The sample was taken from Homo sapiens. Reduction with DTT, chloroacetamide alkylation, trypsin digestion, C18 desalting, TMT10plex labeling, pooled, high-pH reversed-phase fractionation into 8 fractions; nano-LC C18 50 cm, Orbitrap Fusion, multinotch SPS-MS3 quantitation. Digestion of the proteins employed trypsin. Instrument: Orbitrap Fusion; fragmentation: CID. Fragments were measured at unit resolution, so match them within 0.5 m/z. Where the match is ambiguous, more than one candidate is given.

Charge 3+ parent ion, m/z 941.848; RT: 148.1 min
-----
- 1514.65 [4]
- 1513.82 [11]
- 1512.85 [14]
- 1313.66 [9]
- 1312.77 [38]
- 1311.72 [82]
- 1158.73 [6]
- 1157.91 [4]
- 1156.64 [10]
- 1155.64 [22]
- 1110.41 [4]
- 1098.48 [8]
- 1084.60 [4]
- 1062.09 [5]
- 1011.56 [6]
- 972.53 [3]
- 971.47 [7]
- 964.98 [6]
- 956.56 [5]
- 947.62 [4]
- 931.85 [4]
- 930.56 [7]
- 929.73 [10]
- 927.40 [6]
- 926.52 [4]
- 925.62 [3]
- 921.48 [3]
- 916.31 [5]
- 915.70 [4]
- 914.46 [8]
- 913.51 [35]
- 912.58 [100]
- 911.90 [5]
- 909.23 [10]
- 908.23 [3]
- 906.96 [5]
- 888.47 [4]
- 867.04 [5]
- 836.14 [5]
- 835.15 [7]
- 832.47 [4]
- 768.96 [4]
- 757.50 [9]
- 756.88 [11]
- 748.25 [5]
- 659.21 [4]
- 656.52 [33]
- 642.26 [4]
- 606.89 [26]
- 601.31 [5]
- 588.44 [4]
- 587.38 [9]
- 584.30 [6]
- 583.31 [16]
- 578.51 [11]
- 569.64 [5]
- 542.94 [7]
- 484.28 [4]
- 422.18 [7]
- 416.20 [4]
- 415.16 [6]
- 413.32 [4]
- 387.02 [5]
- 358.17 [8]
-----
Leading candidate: (+229.16)-GGGEELAQLAGVPFLGSVPLDPALMR
Estimated probability: 0.90
Elemental formula: C124[13C]4H208N31[15N]O37S
Theoretical neutral mass: 2822.5203 Da
Bonds covered: 9 of 25
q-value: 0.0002
Protein: Cytosolic Fe-S cluster assembly factor NUBP2 (NUBP2, Q9Y5Y2)
Neutral mass: 2822.522 Da
Order not fixed by the main ion series: G1-E5, L6-Q8, A10-G11, P13-G16, P19-D21, P22-R26
Annotation: 587.38 (y5); 912.58 (y8 +PLD); 1011.56 (y9 +V); 1098.48 (y10 +S); 1512.85 (y14); 756.88 (y14(2+)); 659.21 (b5); 971.47 (b8 +LAQ); 1084.60 (b9 +L); 606.89 (b11(2+) +AG); 1311.72 (b12 +V); 656.52 (b12(2+)); 906.96 (b17(2+)); 956.56 (b18(2+) +V); 947.62 (b18-18(2+)); 1158.73 (b22-18(2+)); 578.51 (y11(2+) or b10(2+)); 1155.64 (y11 or b10); 588.44 (y5 iso1); 913.51 (y8 iso1); 972.53 (b8 iso1); 1312.77 (b12 iso1); 1513.82 (y14 iso1)